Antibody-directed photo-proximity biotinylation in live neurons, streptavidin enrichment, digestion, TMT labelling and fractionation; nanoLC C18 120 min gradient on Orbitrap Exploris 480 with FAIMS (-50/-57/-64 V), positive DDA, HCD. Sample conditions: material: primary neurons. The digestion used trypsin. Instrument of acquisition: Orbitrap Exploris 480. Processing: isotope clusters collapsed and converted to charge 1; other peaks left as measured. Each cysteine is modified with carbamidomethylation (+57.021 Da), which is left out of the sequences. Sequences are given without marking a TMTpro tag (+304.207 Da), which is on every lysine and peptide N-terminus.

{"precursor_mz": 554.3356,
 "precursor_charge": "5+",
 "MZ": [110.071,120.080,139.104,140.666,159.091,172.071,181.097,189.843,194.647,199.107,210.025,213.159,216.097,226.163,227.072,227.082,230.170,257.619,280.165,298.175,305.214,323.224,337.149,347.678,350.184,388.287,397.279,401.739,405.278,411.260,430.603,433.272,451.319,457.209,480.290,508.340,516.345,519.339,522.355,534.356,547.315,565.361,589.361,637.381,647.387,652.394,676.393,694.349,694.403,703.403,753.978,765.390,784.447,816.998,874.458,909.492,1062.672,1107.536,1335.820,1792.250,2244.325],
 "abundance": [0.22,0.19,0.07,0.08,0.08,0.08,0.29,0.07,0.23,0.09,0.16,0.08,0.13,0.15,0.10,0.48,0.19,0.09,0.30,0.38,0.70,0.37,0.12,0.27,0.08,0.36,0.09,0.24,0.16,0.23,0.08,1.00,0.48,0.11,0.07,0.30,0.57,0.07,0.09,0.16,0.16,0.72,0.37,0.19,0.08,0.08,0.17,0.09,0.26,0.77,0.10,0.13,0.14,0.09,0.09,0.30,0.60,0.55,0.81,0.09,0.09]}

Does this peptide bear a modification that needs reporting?
No.

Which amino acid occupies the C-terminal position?
K (lysine).

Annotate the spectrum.
451.319 [y1]; 226.163 [y1++]; 508.340 [y2]; 565.361 [y3]; 694.403 [y4]; 909.492 [y6]; 433.272 [b1]; 589.361 [b3]; 703.403 [b4]; 1335.820 [b7]; 816.998 [b10++]; 676.393 [y4-H2O]; 405.278 [a1]; 280.165 [int(PTV-H2O)]; 298.175 [int(PTV)]; 411.260 [int(PTVI)]; 305.214 [tag ion]

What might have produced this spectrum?
  QVGNVTKPTVIISQEGGK 0.99

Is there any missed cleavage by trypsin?
There are none.

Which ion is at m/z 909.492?
The signal at m/z 909.492 corresponds to y6, namely the last 6 residues (SQEGGK), charge 1+.

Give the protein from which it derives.
Fatty acid-binding protein, brain (Fabp7, P55051), residues 32 to 49.

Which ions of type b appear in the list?
b1, b3, b4, b7 and b10.